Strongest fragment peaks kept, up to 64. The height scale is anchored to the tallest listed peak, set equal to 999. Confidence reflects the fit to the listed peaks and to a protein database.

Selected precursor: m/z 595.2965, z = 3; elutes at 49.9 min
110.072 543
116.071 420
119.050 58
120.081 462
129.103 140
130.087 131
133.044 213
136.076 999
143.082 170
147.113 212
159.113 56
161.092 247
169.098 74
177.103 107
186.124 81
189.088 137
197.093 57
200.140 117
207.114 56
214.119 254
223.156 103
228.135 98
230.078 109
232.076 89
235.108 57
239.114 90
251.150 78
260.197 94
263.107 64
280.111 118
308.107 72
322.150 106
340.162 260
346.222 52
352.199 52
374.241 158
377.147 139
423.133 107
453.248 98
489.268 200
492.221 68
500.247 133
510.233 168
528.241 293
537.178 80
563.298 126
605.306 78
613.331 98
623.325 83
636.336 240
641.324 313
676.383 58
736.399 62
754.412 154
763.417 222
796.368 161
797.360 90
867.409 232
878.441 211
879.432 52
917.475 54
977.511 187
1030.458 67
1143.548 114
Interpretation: STTTHILYAC[+57.0215]FDNIK - near certain
Modifications: carbamidomethylation on C10; Formula: C79H122N20O25S; Monoisotopic mass: 1782.8611 Da; Matched intensity: 74%; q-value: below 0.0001; Protein: Small ribosomal subunit protein uS7 (rpsG, A0A0B7GTV5); Residues: 37-51; Residues whose order the peaks leave open: S1-T2, T3-H5
Fragment matches: y1 147.113, y2 260.197, y3 374.241, y4 489.268, y5 636.336, y6 796.368, y7 867.409, y9 1143.548, b2 189.088, b5 528.241, b6 641.324, b7 754.412, b8 917.475, y1-H2O 129.103, y1-NH3 130.087, b5-H2O 510.233, b7-H2O 736.399, a2 161.092, a5 500.247, a6 613.331, int. NI-CO 200.140, int. YA-CO 207.114, int. HI-CO 223.156, int. NI 228.135, int. DN 230.078, int. AC[+57.0215] 232.076, int. YA 235.108, int. TH 239.114, int. HI 251.150, int. C[+57.0215]F-CO 280.111, int. C[+57.0215]F 308.107, int. TTH-H2O 322.150, int. TTH 340.162, int. THI 352.199, int. FDN 377.147, int. C[+57.0215]FD 423.133, int. TTHI 453.248, int. C[+57.0215]FDN 537.178, H immonium 110.072, F immonium 120.081, C(cam) immonium 133.044, Y immonium 136.076
Apparently also in the isolation window: VNVDSISIMGR (2+, m/z 595.81): b2 214.119, y5 563.298, y6 676.383, y7 763.417, y8 878.441, y9 977.511

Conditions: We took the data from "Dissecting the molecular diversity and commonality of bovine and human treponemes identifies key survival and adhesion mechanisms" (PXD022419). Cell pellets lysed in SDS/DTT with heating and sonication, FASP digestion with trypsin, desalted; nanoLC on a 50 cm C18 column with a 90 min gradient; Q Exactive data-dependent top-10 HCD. Sample conditions: material: cell pellet. The protease used was trypsin. Instrument = Q Exactive.